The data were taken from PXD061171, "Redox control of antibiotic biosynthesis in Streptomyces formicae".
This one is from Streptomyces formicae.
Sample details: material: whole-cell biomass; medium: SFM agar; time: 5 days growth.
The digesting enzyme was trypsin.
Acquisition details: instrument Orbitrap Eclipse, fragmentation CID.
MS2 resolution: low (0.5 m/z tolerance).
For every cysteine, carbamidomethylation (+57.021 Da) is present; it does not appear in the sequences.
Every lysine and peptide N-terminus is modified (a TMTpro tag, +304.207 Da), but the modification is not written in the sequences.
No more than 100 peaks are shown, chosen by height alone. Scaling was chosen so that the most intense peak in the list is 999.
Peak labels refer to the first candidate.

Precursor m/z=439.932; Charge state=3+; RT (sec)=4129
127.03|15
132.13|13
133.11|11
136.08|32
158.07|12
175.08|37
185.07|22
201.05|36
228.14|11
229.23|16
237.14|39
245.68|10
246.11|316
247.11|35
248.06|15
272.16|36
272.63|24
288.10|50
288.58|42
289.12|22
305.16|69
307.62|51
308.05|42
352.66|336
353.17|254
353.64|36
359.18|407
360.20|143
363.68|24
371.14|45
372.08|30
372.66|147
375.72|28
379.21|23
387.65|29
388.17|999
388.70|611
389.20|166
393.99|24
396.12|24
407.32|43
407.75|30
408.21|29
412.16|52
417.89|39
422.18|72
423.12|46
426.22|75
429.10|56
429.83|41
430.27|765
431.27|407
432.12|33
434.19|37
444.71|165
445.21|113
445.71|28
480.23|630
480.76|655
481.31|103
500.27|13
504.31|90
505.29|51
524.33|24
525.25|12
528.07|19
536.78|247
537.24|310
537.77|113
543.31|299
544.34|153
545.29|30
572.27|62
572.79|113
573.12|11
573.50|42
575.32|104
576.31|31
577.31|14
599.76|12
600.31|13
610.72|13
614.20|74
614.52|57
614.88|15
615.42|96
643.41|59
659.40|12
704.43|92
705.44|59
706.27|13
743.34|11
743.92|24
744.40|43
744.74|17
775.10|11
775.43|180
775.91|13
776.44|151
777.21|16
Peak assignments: 175.08 -> y(1); 246.11 -> y(2); 272.16 -> y(5)^2; 307.62 -> y(6)^2; 352.66 -> b(5)^2; 359.18 -> y(3); 360.20 -> y(3)+i; 372.66 -> y(7)^2; 388.17 -> b(6)^2; 407.75 -> y(8)^2; 430.27 -> y(4); 444.71 -> b(7)^2; 480.76 -> b(8)^2; 504.31 -> b(3); 537.24 -> b(9)^2; 543.31 -> y(5); 572.79 -> b(10)^2; 575.32 -> b(4); 576.31 -> b(4)+i; 704.43 -> b(5); 775.43 -> b(6)
Call: GAAAEALALAR, probability 0.99
Modifications: only the fixed ones; Theoretical neutral mass: 1316.7737 Da; Explained intensity: 51%; Order taken from the database: G1-A3